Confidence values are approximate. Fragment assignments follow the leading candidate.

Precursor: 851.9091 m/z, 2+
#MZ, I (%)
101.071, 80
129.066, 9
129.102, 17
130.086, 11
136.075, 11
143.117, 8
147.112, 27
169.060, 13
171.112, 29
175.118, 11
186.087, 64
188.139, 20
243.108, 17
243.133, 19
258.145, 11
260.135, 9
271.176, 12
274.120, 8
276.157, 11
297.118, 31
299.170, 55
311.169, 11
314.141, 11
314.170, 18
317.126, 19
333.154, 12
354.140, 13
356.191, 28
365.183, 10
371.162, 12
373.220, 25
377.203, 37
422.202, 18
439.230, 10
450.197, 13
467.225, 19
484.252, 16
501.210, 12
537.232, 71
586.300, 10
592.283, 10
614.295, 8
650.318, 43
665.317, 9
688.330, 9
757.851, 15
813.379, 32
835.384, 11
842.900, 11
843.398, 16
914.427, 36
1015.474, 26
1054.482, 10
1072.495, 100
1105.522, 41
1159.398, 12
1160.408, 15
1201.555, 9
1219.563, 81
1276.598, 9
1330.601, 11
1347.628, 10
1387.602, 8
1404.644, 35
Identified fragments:
147.112 y1 +K
276.157 y2 +E
377.203 y3 +T
537.232 y4 +C[+57.0215]
650.318 y5 +L
813.379 y6 +Y
914.427 y7 +T
1015.474 y8 +T
1072.495 y9 +G
1219.563 y10 +F
1347.628 y11 +Q
1404.644 y12 +G
171.112 b2 +LG
299.170 b3 +Q
356.191 b4 +G
484.252 b5 +Q
129.102 y1-H2O
130.086 y1-NH3
258.145 y2-H2O
1054.482 y9-H2O
1201.555 y10-H2O
1330.601 y11-NH3
757.851 y13-H2O²⁺
467.225 b5-NH3
614.295 b6-NH3
143.117 a2
271.176 a3
842.900 precursor-H2O²⁺
843.398 precursor-NH3²⁺
186.087 internal-GQ
243.108 internal-GQG
274.120 internal-LC[+57.0215]
333.154 internal-GQF
101.071 Q immonium
136.075 Y immonium
First choice: LGQGQFGTTYLC[+57.0215]TEK
Probability correct: 99%
Mods: carbamidomethylation on C12
Chemical formula: C74H115N19O25S
Matched intensity: 70%
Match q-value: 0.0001
Residues whose order the peaks leave open: L1-G2

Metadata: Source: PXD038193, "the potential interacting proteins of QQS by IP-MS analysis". The sample originates from Arabidopsis thaliana. Recorded for this sample: material: anthers; time: flower stage 12-15; genotype: QQS overexpression (35S:QQS-Flag); extract: anti-FLAG immunoprecipitation. Protease used: trypsin. Run on LTQ, fragmented with HCD.